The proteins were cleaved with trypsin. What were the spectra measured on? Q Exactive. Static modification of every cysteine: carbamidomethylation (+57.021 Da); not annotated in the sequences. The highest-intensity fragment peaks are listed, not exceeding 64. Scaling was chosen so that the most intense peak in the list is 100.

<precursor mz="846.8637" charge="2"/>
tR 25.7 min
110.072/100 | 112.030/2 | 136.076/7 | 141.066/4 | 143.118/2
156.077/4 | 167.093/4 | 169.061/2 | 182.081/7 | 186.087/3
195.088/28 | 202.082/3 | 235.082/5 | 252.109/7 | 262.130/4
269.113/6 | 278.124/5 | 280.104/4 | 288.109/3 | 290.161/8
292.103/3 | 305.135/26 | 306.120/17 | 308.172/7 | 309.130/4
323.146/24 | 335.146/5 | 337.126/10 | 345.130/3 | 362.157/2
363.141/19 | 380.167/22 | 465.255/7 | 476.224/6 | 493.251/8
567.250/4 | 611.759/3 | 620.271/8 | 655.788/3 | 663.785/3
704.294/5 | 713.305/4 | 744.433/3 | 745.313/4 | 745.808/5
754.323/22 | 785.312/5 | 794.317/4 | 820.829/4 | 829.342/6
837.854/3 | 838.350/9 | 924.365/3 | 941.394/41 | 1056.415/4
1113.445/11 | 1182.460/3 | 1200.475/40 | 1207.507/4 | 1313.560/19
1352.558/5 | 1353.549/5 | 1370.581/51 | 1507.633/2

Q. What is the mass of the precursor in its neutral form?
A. 1691.713 Da, from (m/z − 1.00728) × 2.

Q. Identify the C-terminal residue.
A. Residue: tyrosine (Y).

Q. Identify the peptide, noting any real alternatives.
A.
* ANHGLSGDSRDEANSY - 99%

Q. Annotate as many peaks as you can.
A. immonium H at 110.07, immonium Y at 136.08, int(HG-28) at 167.09, b2-17 at 169.06, y1 at 182.08, b2 at 186.09, int(HG) at 195.09, int(NS) at 202.08, int(NH) at 252.11, y2 at 269.11, b3-18 at 305.14, b3-17 at 306.12, int(HGL) at 308.17, int(NHG) at 309.13, b3 at 323.15, b4-18 at 362.16, b4-17 at 363.14, b4 at 380.17, a5 at 465.26, b5-17 at 476.22, b5 at 493.25, b12-17(2+) at 611.76, b12(2+) at 620.27, b13(2+) at 655.79, b14-17(2+) at 704.29, y14-18(2+) at 745.31, y14-17(2+) at 745.81, y14(2+) at 754.32, precursor-18(2+) at 837.85, precursor-17(2+) at 838.35, y8-17 at 924.37, y8 at 941.39, y9 at 1056.42, y10 at 1113.45, y11-18 at 1182.46, y11 at 1200.48, y12 at 1313.56, y13-18 at 1352.56, y13-17 at 1353.55, y13 at 1370.58, y14 at 1507.63